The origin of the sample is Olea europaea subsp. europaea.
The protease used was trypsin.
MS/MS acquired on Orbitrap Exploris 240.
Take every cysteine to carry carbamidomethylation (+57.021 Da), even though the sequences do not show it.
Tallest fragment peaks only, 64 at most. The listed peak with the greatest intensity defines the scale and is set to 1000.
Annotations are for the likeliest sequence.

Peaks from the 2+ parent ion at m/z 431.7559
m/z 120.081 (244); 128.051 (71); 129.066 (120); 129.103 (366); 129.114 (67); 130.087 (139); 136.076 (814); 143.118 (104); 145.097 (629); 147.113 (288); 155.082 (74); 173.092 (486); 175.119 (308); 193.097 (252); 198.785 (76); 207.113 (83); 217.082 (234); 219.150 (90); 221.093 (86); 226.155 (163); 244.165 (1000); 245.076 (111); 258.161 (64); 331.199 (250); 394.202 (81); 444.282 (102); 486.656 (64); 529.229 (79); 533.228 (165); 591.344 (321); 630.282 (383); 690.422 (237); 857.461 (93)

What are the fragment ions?
147.113 -> y1 +K, 244.165 -> y2 +P, 331.199 -> y3 +S, 444.282 -> y4 +L, 591.344 -> y5 +F, 690.422 -> y6 +V, 173.092 -> b2 +TA, 129.103 -> y1-H2O, 130.087 -> y1-NH3, 226.155 -> y2-H2O, 155.082 -> b2-H2O, 145.097 -> a2, 120.081 -> F immonium

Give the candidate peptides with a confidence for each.
TAVFLSPK
Estimated probability: 0.99

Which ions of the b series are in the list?
b2.

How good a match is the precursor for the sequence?
Computed m/z 431.7553, giving +1.4 ppm error.

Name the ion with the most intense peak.
The peak at m/z 244.165 is assigned to y2, which represents the last 2 residues (PK), charge 1+.